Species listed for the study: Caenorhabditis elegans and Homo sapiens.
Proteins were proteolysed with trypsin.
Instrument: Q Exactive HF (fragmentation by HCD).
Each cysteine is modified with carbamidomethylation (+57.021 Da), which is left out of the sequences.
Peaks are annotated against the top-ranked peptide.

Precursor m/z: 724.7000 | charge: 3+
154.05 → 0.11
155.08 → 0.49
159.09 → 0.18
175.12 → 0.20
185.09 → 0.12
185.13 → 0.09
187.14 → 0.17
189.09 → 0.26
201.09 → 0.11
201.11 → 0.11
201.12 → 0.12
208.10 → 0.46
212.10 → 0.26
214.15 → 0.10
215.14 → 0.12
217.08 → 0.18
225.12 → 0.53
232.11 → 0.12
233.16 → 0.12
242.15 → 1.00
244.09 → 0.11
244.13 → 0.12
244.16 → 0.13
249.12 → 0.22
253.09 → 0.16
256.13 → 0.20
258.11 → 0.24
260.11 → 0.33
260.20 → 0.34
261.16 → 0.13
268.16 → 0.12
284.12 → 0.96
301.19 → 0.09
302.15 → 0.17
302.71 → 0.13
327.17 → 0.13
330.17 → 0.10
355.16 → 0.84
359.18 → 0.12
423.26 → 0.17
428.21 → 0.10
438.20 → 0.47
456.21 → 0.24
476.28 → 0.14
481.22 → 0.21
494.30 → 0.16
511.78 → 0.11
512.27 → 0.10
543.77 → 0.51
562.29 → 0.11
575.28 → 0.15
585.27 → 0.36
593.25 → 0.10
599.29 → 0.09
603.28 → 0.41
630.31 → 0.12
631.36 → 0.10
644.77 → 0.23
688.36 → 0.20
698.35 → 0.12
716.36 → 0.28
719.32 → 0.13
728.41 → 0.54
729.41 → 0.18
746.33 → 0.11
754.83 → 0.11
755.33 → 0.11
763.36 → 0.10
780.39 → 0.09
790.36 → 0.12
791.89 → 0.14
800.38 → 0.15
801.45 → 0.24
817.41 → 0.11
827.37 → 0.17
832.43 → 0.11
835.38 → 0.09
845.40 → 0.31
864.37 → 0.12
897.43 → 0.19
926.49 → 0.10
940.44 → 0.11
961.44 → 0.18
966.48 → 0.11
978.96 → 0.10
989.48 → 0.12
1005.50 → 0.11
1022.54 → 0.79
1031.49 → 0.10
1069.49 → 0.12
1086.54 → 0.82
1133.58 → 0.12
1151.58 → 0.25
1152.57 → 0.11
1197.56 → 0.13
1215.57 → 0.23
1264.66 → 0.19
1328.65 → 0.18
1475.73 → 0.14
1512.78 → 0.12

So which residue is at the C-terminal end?
K, lysine.

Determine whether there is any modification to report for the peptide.
Affirmative: oxidation on M13.

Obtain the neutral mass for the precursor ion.
2171.078 Da, found by subtracting 1.00728 from the m/z and multiplying the difference by 3.

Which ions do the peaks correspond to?
y_2+ +LK 260.20
y_3+ +Y 423.26
y_4+ +A 494.30
y_5+ +H 631.36
y_6+ +P 728.41
y_8+ +NM(ox) 989.48
y_9++ +P 543.77
y_10+ +E 1215.57
y_11+ +L 1328.65
y_12+ +F 1475.73
b_2+ +LQ 242.15
b_10+ 1086.54
y_9-CH4SO+ 1022.54
y_10-CH4SO+ 1151.58
y_10-H2O+ 1197.56
y_10-H2O++ 599.29
y_11-CH4SO+ 1264.66
y_13-CH4SO+ 1512.78
y_13-NH3++ 780.39
b_2-NH3+ 225.12
a_2+ 214.15
int GEA 258.11
int PGE 284.12
int PGEA 355.16
int PNM(ox)PH 593.25
int PGEATF 603.28

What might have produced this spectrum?
* LQPGEATFLEPNM(ox)PHAYLK [confident, 99%]

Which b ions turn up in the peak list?
b2 and b10.

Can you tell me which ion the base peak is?
m/z 242.15 represents b_2+, namely the first 2 residues (LQ), charge 1+.

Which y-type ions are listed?
y2, y3, y4, y5, y6, y8, y9, y10, y11 and y12.

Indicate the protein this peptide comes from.
Probable mannose-6-phosphate isomerase (ZK632.4, P34650, Caenorhabditis elegans), residues 245 to 263.